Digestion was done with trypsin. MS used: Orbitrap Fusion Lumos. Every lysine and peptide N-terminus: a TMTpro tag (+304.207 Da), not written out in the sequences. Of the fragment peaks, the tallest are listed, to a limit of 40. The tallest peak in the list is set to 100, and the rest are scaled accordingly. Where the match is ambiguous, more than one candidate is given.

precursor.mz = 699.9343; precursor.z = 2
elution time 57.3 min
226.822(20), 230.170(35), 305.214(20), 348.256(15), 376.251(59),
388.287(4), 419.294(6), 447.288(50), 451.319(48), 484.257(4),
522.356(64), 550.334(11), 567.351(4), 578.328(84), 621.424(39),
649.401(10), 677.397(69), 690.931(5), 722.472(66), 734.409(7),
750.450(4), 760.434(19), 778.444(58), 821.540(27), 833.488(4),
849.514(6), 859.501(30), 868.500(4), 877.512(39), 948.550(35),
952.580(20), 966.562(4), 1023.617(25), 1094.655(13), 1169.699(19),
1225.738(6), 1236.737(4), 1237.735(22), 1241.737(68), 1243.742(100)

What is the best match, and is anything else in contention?
1. AAMVTVAK	0.99

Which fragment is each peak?
305.214 is tag ion; 348.256 is a1; 376.251 is b1; 419.294 is a2; 447.288 is b2; 451.319 is y1; 522.356 is y2; 550.334 is a3; 578.328 is b3; 621.424 is y3; 649.401 is a4; 677.397 is b4; 690.931 is parent-H2O++; 722.472 is y4; 750.450 is a5; 760.434 is b5-H2O; 778.444 is b5; 821.540 is y5; 849.514 is a6; 859.501 is b6-H2O; 877.512 is b6; 948.550 is b7; 952.580 is y6; 1023.617 is y7

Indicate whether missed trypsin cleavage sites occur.
No missed sites.

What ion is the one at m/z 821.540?
m/z 821.540 is assigned as y5, that is, the last 5 residues (VTVAK), charge 1+.

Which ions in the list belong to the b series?
b1, b2, b3, b4, b5, b6 and b7.

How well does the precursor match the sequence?
m/z (calc) = 699.9354; error = -1.5 ppm.